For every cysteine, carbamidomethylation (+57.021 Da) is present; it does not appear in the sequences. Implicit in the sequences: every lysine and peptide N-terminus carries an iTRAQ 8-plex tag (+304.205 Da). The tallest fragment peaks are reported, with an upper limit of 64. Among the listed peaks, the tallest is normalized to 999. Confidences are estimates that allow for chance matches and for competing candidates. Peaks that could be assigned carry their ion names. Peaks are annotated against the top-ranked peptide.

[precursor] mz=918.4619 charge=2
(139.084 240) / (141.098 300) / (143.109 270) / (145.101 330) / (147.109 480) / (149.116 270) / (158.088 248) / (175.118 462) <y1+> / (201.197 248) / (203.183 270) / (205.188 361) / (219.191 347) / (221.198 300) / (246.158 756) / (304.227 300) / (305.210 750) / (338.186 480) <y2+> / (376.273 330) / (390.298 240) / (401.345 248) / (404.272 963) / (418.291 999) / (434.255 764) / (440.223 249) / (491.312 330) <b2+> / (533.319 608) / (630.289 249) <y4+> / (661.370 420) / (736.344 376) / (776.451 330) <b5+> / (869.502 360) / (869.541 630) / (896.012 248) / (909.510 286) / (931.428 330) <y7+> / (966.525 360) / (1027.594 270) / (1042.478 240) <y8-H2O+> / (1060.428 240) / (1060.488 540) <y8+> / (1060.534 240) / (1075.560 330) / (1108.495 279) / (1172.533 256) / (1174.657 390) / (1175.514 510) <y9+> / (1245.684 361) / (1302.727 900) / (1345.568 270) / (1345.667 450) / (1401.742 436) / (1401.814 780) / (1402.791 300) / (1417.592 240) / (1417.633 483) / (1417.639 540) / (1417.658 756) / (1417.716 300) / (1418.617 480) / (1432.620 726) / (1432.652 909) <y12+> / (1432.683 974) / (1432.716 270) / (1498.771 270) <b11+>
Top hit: VSGLDEGLMYEYR
Assignment confidence: almost certain, 99%
Runners-up: -
Mods: only the fixed ones | Molecular formula: C74[13C]7H126N19[15N]O26S | Precursor error: +0.8 ppm | Matched intensity: 17% | Order taken from the database: G3-L4, G7-M9, Y10-E11

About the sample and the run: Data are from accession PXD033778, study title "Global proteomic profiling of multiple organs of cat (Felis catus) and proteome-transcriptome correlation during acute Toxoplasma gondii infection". This one is from Felis catus. The sample: time: 7 days post-infection. Digestion of the proteins employed trypsin. The peptides were measured on TripleTOF 5600.